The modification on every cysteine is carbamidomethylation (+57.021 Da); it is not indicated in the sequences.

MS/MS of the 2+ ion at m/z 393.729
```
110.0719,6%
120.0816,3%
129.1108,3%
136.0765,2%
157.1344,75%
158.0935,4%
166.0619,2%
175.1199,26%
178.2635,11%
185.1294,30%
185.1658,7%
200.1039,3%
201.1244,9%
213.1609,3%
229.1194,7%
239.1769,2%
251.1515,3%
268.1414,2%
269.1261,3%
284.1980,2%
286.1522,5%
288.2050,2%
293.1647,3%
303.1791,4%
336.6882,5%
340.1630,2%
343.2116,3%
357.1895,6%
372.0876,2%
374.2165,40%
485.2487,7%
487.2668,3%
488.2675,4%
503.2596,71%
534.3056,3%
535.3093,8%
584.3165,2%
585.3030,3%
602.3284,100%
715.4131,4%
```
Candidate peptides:
#1 ALVEAQR (prob. 99%)
PTMs: none | Formula: C33H59N11O11 | Theoretical neutral mass: 785.4396 Da | Explained intensity: 85% | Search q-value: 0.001 | Protein: Cytidylate kinase (cmk, Q2KE12) | Residues: 141-147 | Precursor neutral mass: 785.443 Da | Order taken from the database: none
Peaks accounted for: a2 (157.13); y1-NH3 (158.09); y1 (175.12); b2 (185.13); LV-CO internal (185.17); AQ internal (200.10); VE-CO internal (201.12); LV internal (213.16); VE internal (229.12); b3 (284.20); y2-NH3 (286.15); y2 (303.18); y3-NH3 (357.19); y3 (374.22); y4-H2O (485.25); y4 (503.26); y5-H2O (584.32); y5-NH3 (585.30); y5 (602.33); y6 (715.41)

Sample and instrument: The sample was obtained from Rhizobium etli CFN 42. Sample conditions: strain: CFN42; material: bacteroids from root nodules; setting: symbiosis with Phaseolus vulgaris; time: 18 days post-inoculation. Proteins were digested with trypsin. The measurements used LTQ as the mass spectrometer and HCD for fragmentation.